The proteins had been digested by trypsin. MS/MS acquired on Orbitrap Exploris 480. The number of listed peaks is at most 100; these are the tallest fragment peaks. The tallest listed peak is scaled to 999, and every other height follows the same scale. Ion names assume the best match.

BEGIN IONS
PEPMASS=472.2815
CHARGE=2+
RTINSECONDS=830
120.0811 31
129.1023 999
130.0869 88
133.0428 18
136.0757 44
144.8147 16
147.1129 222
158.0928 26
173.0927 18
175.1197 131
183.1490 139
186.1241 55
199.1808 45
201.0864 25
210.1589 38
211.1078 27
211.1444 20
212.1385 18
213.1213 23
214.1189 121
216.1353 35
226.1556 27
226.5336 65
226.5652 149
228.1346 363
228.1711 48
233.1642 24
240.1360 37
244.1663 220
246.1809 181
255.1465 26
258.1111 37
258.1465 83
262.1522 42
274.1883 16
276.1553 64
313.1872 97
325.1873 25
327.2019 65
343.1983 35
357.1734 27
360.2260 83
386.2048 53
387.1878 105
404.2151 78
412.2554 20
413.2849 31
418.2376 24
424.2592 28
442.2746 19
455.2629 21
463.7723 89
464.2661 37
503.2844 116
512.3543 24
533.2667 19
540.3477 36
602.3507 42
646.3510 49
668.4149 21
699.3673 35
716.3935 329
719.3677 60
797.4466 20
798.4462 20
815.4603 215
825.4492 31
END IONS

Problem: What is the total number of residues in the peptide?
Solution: 8 residues in total.

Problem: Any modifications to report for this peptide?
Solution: No.

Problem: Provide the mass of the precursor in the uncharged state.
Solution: 942.548 Da; that is (m/z − 1.00728) times 2.

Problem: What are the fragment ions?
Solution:
y1+ +K 147.11
y2+ +E 276.16
y3+ +Q 404.22
y4+ +V 503.28
y5+ +V 602.35
y6+ +N 716.39
y7+ +V 815.46
b2+ +KV 228.17
b5+ +NVV 540.35
b6+ +Q 668.41
b7+ +E 797.45
y1-H2O+ 129.10
y1-NH3+ 130.09
y2-H2O+ 258.15
y3-H2O+ 386.20
y3-NH3+ 387.19
y6-NH3+ 699.37
y7-NH3+ 798.45
b2-H2O+ 210.16
b2-NH3+ 211.14
b3-NH3+ 325.19
b4-NH3+ 424.26
b4-H2O++ 212.14
a5+ 512.35
parent-NH3++ 463.77
int(VNV) 313.19
int(VVQ) 327.20
int(VNVV) 412.26

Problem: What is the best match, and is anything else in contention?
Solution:
1. KVNVVQEK - 99%